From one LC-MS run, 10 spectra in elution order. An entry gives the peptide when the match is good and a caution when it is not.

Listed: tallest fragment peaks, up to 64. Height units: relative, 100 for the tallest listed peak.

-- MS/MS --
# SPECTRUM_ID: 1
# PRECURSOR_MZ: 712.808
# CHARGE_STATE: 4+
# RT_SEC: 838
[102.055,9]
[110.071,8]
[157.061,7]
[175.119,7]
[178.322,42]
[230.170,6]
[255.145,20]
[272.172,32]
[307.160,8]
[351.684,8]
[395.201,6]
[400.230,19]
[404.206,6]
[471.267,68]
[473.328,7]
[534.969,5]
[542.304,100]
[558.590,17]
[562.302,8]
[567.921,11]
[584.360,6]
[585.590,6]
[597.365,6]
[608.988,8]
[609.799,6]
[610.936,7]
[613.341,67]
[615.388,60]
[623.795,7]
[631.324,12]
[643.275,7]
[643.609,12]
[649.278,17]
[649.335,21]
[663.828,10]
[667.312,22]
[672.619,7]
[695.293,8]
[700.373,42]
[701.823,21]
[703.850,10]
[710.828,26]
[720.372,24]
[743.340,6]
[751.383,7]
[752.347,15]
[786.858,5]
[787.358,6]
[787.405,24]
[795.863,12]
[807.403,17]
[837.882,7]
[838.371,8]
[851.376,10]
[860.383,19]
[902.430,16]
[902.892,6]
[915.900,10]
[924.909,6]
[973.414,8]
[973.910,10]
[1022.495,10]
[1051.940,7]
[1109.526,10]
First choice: [TMT6plex]-ASSSSASSQSHSS[Phospho]TSEEDSSAAAQPR (50%) / [TMT6plex]-ASSSSASSQSHSST[Phospho]SEEDSSAAAQPR (30%) / [TMT6plex]-ASSSSASSQSHSSTS[Phospho]EEDSSAAAQPR (10%) / [TMT6plex]-ASSSSASSQSHS[Phospho]STSEEDSSAAAQPR (5%)
Precursor neutral mass: 2847.203 Da
Assignments, taking the likeliest candidate:
y(5): 542.304
y(4): 471.267
y(6): 613.341
y(7): 700.373
y(2): 272.172
y(8): 787.405
b(6): 720.372
b(12)++: 667.312
b(13)-H3PO4++: 701.823
b(5): 649.335
y(2)-NH3: 255.145
b(16)-H3PO4++: 860.383
y(3): 400.230
b(7): 807.403
y(9): 902.430
b(14)-H3PO4++: 752.347
b(5)-H2O: 631.324
b(15)-H3PO4++: 795.863
b(10): 1109.526
b(9): 1022.495
imm(E): 102.055
imm(H): 110.071
b(4): 562.302
b(11)++: 623.795
y(1): 175.119
whole tag: 230.170
b(17)-H3PO4++: 924.909

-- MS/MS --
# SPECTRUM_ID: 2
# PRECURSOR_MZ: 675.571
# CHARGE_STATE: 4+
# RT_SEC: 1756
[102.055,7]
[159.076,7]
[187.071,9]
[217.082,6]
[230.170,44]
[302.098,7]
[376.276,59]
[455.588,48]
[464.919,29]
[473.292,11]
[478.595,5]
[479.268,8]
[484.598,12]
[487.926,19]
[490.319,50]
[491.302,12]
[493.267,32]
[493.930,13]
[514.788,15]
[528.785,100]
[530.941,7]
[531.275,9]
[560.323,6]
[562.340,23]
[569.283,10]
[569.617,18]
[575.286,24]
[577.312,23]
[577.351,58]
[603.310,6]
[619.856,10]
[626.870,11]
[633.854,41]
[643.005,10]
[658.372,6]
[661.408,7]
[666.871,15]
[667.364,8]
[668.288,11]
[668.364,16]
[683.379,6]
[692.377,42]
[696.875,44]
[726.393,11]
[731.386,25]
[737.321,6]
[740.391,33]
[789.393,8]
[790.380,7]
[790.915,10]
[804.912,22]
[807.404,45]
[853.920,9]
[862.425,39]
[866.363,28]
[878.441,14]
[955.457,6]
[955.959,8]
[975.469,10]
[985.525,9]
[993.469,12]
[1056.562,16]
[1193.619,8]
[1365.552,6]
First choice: [TMT6plex]-TARPNSEAPLS[Phospho]GSEDADDSNK[TMT6plex] (98%)
Chemical formula: C101[13C]8H178N29[15N]2O46P; Calculated monoisotopic mass: 2698.2489 Da; Matched intensity: 63%; Precursor neutral mass: 2698.255 Da
Assignments:
b(8)++: 528.785
y(1): 376.276
y(3): 577.351
y(2): 490.319
y(5): 807.404
whole tag: 230.170
b(12)-H3PO4++: 696.875
y(4): 692.377
b(10)++: 633.854
b(15)-H3PO4++: 862.425
b(13)-H3PO4++: 740.391
b(7)++: 493.267
b(9)++: 577.312
b(14)-H3PO4++: 804.912
b(11)-H3PO4++: 668.364
b(8): 1056.562
y(6): 878.441
y(7): 993.469
y(2)-NH3: 473.292
internal-DA: 187.071
b(7): 985.525
b(17)-H3PO4++ isotope: 955.959
internal-DA-CO: 159.076
internal-DAD: 302.098
y(5)-NH3: 790.380
imm(E): 102.055
b(17)-H3PO4++: 955.457
internal-SE: 217.082
y(3)-NH3: 560.323

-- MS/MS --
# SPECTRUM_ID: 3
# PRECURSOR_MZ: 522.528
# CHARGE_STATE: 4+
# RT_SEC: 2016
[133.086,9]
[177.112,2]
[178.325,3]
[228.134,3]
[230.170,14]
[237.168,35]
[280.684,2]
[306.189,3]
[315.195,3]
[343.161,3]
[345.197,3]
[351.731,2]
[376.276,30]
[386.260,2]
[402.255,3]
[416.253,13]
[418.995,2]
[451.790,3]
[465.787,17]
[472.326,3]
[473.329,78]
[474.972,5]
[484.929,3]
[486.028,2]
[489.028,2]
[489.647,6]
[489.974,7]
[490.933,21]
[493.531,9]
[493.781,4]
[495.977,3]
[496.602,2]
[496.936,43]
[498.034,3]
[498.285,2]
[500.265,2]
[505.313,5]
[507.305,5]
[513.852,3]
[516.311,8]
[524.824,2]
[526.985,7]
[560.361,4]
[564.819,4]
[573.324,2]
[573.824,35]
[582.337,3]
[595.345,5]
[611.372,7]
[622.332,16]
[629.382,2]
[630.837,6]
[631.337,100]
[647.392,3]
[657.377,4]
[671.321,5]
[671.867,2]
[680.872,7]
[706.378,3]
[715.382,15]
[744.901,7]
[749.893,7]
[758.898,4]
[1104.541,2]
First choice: [TMT6plex]-DK[TMT6plex]EVT[Phospho]DDVSSPK[TMT6plex] (85%) / [TMT6plex]-DK[TMT6plex]EVTDDVS[Phospho]SPK[TMT6plex] (10%)
Chemical formula: C78[13C]12H151N17[15N]3O33P; Calculated monoisotopic mass: 2086.0804 Da; Matched intensity: 42%; Precursor neutral mass: 2086.083 Da
Assignments, taking the likeliest candidate:
y(2): 473.329
y(2)++: 237.168
y(1): 376.276
b(4)++: 465.787
b(7)-H3PO4++: 622.332
b(9)-H3PO4++: 715.382
whole tag: 230.170
b(3)++: 416.253
b(5)-H3PO4++: 507.305
b(7)++: 671.321
b(10)-H3PO4++: 758.898
b(6)-H3PO4++: 564.819
y(3): 560.361
prec-H3PO4++++: 498.034
y(4)-H2O++: 315.195
b(1): 345.197
y(4): 647.392
y(4)-H2O: 629.382
b(2)++: 351.731
y(3)++: 280.684
b(8)-H3PO4++: 671.867
prec-H3PO4++++ isotope: 498.285

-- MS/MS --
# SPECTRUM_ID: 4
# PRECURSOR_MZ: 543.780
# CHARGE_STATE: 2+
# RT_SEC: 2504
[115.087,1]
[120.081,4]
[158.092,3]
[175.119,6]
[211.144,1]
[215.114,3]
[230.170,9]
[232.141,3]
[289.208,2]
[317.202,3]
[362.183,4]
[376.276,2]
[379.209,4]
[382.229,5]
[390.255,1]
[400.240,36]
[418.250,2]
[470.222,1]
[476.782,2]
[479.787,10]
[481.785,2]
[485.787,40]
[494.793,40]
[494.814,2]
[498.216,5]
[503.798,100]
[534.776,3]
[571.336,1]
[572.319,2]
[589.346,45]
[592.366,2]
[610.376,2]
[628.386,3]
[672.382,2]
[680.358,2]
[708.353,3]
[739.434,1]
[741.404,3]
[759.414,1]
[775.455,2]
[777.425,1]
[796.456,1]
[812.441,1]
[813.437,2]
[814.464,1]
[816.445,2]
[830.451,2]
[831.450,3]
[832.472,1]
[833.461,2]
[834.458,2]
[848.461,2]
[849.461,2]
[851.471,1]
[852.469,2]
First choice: [TMT6plex]-ST[Phospho]PLFGR (99%)
Chemical formula: C43[13C]4H77N11[15N]O15P; Calculated monoisotopic mass: 1085.5474 Da; Matched intensity: 47%; Precursor neutral mass: 1085.545 Da
Assignments:
y(5): 589.346
prec-H3PO4++: 494.793
b(2)-H3PO4: 400.240
whole tag: 230.170
y(1): 175.119
b(2): 498.216
imm(F): 120.081
y(3)-NH3: 362.183
y(3): 379.209
prec-H2O++: 534.776
y(2)-NH3: 215.114
b(4): 708.353
b(1): 317.202
y(1)-NH3: 158.092
y(2): 232.141
y(5)-NH3: 572.319
y(6)-H3PO4: 672.382
a(4): 680.358
b(4)-H3PO4: 610.376
a(1): 289.208
internal-PL: 211.144
a(2): 470.222
b(6)-H3PO4: 814.464

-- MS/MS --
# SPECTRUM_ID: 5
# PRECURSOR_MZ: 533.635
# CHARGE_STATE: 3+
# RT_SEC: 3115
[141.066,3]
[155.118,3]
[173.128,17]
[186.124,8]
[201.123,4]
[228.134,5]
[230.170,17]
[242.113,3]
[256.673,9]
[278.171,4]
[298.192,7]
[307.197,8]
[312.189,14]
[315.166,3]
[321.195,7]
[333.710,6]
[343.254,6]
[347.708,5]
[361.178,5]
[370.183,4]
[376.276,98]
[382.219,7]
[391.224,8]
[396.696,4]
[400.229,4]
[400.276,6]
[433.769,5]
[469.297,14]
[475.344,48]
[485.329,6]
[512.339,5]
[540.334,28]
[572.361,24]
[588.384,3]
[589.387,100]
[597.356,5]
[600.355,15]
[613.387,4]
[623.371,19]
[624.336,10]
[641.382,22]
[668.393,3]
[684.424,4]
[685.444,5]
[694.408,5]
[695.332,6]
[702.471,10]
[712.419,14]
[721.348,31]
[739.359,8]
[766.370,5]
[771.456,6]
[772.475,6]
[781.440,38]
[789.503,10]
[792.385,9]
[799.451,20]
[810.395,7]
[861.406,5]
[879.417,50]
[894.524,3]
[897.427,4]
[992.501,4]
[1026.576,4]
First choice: [TMT6plex]-LGS[Phospho]ATASINVK[TMT6plex] (99%)
Chemical formula: C61[13C]8H122N15[15N]2O23P; Calculated monoisotopic mass: 1597.8846 Da; Matched intensity: 69%; Precursor neutral mass: 1597.883 Da
Assignments:
y(3): 589.387
y(1): 376.276
b(7)-H2O: 879.417
y(2): 475.344
b(5)-H2O: 721.348
b(4)-H3PO4: 540.334
y(3)-NH3: 572.361
b(5)-H3PO4: 641.382
b(7)-H3PO4: 799.451
whole tag: 230.170
internal-SI-CO: 173.128
b(6)-H3PO4: 712.419
b(3)-H3PO4: 469.297
y(4): 702.471
y(5): 789.503
b(6)-H2O: 792.385
b(5): 739.359
b(6): 810.395
y(5)-NH3: 772.475
b(1): 343.254
b(2): 400.276
y(4)-NH3: 685.444
internal-IN: 228.134
b(7): 897.427
internal-SI: 201.123
b(9)-H3PO4: 1026.576
b(8)-H2O: 992.501
internal-SIN: 315.166

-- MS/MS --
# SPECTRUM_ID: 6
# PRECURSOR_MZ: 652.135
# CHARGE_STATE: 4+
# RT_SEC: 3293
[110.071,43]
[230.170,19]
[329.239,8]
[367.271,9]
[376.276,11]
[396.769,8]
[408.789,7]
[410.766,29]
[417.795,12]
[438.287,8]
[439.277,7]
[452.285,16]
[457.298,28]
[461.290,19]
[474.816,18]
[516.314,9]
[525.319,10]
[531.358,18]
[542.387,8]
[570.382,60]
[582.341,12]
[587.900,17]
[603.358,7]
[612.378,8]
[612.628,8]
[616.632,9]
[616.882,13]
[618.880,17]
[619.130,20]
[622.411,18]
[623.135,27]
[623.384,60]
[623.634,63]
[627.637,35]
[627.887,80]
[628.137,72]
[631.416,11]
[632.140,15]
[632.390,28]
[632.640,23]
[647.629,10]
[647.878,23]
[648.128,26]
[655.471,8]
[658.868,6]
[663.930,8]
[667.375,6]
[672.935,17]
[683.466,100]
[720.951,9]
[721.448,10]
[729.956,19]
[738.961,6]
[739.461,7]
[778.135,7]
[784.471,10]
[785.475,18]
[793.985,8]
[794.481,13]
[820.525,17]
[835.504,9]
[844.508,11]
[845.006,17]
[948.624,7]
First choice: [TMT6plex]-VQLLHTQNTS[Phospho]LINTK[TMT6plex]K[TMT6plex] (75%) / [TMT6plex]-VQLLHTQNT[Phospho]SLINTK[TMT6plex]K[TMT6plex] (25%)
Precursor neutral mass: 2604.511 Da
Assignments, taking the likeliest candidate:
b(4): 683.466
prec-H3PO4++++ isotope: 627.887
prec-H3PO4++++ 2nd isotope: 628.137
b(3): 570.382
imm(H): 110.071
prec-H3PO4++++: 627.637
b(5)++: 410.766
b(2): 457.298
prec-NH3++++ isotope: 648.128
prec-NH3++++: 647.878
whole tag: 230.170
y(9)-H3PO4++: 729.956
b(6)++: 461.290
y(4)++: 474.816
y(5)++: 531.358
y(7)-H3PO4++: 622.411
y(8)-H3PO4++: 672.935
y(11)-H3PO4++ isotope: 845.006
b(5): 820.525
y(6)++: 587.900
b(6)-H2O++: 452.285
y(10)-H3PO4++ isotope: 794.481
y(3)++: 417.795
b(8)++: 582.341
y(11)-H3PO4++: 844.508
y(1): 376.276
b(7)++: 525.319
prec-H2O++++: 647.629
b(7)-H2O++: 516.314
y(2)++: 367.271
a(3): 542.387
y(10)-H3PO4++: 793.985
a(4): 655.471
b(1): 329.239
y(4): 948.624
y(3)-H2O++: 408.789
b(10)-H3PO4++: 667.375

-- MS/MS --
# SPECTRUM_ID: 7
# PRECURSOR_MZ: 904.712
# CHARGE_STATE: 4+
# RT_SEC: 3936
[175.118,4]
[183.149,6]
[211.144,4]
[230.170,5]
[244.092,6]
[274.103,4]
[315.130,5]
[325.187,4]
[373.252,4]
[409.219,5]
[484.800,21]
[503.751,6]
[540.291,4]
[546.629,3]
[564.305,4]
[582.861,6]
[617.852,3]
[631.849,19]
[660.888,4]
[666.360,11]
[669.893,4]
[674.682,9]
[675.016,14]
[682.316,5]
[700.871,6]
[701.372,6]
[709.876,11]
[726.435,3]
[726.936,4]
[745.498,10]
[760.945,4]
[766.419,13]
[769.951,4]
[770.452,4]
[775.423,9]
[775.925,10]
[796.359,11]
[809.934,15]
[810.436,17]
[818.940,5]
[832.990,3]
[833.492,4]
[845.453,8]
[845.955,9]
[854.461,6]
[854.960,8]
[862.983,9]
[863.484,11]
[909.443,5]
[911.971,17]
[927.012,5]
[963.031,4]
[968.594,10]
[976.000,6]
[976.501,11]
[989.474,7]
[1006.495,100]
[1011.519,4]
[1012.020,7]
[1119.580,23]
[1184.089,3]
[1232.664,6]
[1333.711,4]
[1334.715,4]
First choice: [TMT6plex]-SK[TMT6plex]APGS[Phospho]PVSSLSADQASSSTLLPLNSGEFSR (99%)
Chemical formula: C146[13C]8H254N39[15N]2O56P; Calculated monoisotopic mass: 3614.8235 Da; Matched intensity: 87%; Precursor neutral mass: 3614.819 Da
Assignments:
y(9): 1006.495
y(10): 1119.580
b(6)-H3PO4++: 484.800
b(8)++: 631.849
b(12)-H2O++ isotope: 810.436
b(14)++: 911.971
b(12)-H2O++: 809.934
b(11)-H2O++: 766.419
b(14)-H3PO4++ isotope: 863.484
b(15)++ isotope: 976.501
y(7): 796.359
b(9)-H2O++: 666.360
b(10)-H2O++: 709.876
b(3): 745.498
b(6)-H3PO4: 968.594
b(11)++ isotope: 775.925
b(14)-H3PO4++: 862.983
b(13)-H2O++ isotope: 845.955
b(11)++: 775.423
b(13)++ isotope: 854.960
b(13)-H2O++: 845.453
b(16)++ isotope: 1012.020
y(9)-NH3: 989.474
b(13)++: 854.461
b(8)-H3PO4++: 582.861
y(11): 1232.664
b(15)++: 976.000
internal-DQ: 244.092
y(9)++: 503.751
internal-LP-CO: 183.149
y(8): 909.443
b(12)++: 818.940
whole tag: 230.170
y(6): 682.316
y(3): 409.219
b(15)-H3PO4++: 927.012
internal-ADQ: 315.130
b(3)++: 373.252
b(10)-H3PO4++: 669.893
b(11)-H3PO4++ isotope: 726.936
b(12)-H3PO4++ isotope: 770.452
b(12)-H3PO4++: 769.951
internal-SAD: 274.103
internal-PLN: 325.187
internal-LP: 211.144
y(12) isotope: 1334.715
y(12): 1333.711
y(1): 175.118
b(16)++: 1011.519
b(11)-H3PO4++: 726.435

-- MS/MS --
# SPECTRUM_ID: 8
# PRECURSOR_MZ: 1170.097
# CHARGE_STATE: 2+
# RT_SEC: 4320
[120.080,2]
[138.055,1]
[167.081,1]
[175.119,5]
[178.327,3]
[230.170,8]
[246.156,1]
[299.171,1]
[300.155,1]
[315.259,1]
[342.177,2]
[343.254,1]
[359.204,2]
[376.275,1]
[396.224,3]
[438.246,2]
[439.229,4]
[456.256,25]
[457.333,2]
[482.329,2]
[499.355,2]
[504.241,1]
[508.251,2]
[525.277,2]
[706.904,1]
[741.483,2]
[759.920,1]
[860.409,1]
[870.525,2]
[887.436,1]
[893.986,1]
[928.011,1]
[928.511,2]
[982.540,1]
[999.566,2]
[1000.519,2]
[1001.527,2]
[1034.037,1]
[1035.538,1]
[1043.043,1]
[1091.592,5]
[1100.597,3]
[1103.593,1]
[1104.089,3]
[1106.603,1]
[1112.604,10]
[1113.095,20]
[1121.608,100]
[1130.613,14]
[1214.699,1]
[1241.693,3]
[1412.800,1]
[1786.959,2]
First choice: [TMT6plex]-LRLEEELELGFSAS[Phospho]PPSR (95%)
Chemical formula: C97[13C]4H165N25[15N]O35P; Calculated monoisotopic mass: 2338.1773 Da; Matched intensity: 28%; Precursor neutral mass: 2338.179 Da
Assignments:
y(4): 456.256
whole tag: 230.170
y(1): 175.119
y(4)-NH3: 439.229
b(8): 1241.693
b(2): 499.355
b(6): 999.566
b(5): 870.525
b(4): 741.483
y(4)-H2O: 438.246
y(3)-NH3: 342.177
y(5)-H3PO4: 525.277
y(10)-H3PO4 isotope: 1001.527
imm(F): 120.080
b(2)-NH3: 482.329
y(3): 359.204
y(10)-H3PO4: 1000.519
b(1): 343.254
b(6)-NH3: 982.540
internal-ELG: 300.155
y(9)-H3PO4: 887.436
a(1): 315.259

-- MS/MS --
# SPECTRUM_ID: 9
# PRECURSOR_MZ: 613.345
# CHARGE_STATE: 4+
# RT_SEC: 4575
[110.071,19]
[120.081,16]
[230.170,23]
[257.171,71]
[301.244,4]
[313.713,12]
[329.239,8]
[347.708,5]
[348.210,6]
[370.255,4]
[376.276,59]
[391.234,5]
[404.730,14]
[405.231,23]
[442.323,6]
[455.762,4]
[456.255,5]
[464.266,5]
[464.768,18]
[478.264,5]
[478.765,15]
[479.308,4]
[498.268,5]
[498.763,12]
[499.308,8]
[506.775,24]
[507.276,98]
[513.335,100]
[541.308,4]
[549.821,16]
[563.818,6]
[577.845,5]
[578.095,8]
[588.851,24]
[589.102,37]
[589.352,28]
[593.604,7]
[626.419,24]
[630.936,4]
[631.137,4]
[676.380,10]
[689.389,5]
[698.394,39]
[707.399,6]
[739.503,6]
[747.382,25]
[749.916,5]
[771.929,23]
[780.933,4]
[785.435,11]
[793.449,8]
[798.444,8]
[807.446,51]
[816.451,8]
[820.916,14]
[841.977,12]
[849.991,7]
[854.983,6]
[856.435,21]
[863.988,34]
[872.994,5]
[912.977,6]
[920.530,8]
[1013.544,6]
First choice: [TMT6plex]-VTS[Phospho]IADRLNVDFALIHK[TMT6plex] (55%) / [TMT6plex]-VT[Phospho]SIADRLNVDFALIHK[TMT6plex] (45%)
Precursor neutral mass: 2449.351 Da
Assignments, taking the likeliest candidate:
y(2): 513.335
y(2)++: 257.171
y(1): 376.276
b(13)-H3PO4++: 807.446
b(11)-H3PO4++: 698.394
prec-H3PO4++++ isotope: 589.102
b(14)-H3PO4++: 863.988
prec-H3PO4++++ 2nd isotope: 589.352
b(11)++: 747.382
y(3): 626.419
prec-H3PO4++++: 588.851
b(12)-H3PO4++: 771.929
whole tag: 230.170
b(13)++: 856.435
imm(H): 110.071
imm(F): 120.081
b(12)++: 820.916
y(3)++: 313.713
b(1): 329.239
b(3)-H3PO4: 499.308
b(15)-H3PO4++: 920.530
b(14)++: 912.977
y(4): 739.503
y(8)-NH3++: 577.845
internal-IADR: 456.255
y(4)++: 370.255
y(6)++: 479.308
a(1): 301.244

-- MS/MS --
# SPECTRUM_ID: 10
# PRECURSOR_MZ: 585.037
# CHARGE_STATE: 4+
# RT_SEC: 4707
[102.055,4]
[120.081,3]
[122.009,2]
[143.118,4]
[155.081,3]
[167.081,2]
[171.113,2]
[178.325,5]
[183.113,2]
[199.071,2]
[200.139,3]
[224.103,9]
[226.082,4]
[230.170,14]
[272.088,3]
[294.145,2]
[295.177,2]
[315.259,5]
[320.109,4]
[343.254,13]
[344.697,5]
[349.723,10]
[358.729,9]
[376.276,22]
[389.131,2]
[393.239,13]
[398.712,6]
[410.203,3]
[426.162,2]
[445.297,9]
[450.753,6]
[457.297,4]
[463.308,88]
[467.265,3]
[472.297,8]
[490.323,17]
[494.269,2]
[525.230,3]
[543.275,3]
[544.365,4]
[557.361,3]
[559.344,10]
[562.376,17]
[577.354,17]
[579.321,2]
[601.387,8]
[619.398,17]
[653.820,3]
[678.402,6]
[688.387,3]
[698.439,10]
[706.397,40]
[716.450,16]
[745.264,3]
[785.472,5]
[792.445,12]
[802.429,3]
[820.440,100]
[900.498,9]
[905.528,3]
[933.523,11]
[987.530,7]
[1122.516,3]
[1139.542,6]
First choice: [TMT6plex]-IFSENIC[Methylthio]GLSDS[Phospho]PGVSK[TMT6plex] (99%)
Chemical formula: C92[13C]8H164N21[15N]2O34PS2; Calculated monoisotopic mass: 2336.1199 Da; Matched intensity: 87%; Precursor neutral mass: 2336.119 Da
Assignments:
b(5): 820.440
y(2): 463.308
b(4): 706.397
y(1): 376.276
b(3): 577.354
b(2): 490.323
y(3): 562.376
y(4): 619.398
y(5): 716.450
whole tag: 230.170
b(1): 343.254
y(6)-H3PO4++: 393.239
a(5): 792.445
b(6): 933.523
b(3)-H2O: 559.344
y(5)-H2O: 698.439
y(5)-H2O++: 349.723
y(7)-H3PO4: 900.498
y(2)-H2O: 445.297
y(5)++: 358.729
y(4)-H2O: 601.387
y(8)-H3PO4: 987.530
b(8): 1139.542
y(7)-H3PO4++: 450.753
a(4): 678.402
y(6)-H3PO4: 785.472
a(1): 315.259
imm(E): 102.055
internal-IC[Methylthio]G: 320.109
internal-GL-CO: 143.118
y(3)-H2O: 544.365
internal-PG: 155.081
imm(F): 120.081
b(4)-H2O: 688.387
a(6): 905.528
y(11)-H3PO4++: 653.820
b(5)-H2O: 802.429
b(8)-NH3: 1122.516
y(8)-H3PO4++: 494.269
y(10)-H3PO4++: 579.321
internal-GL: 171.113

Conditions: The sample under study is from Mus musculus. Conditions of this sample: strain: C57BL/6J; material: quadriceps muscle; extract: TiO2 phosphopeptide enrichment (acetyl-lysine flow-through); sex: male; mixed groups: young, aged, aged + Corylin, pooled reference. Digestion of the proteins employed trypsin. The peptides were measured on Orbitrap Fusion Lumos.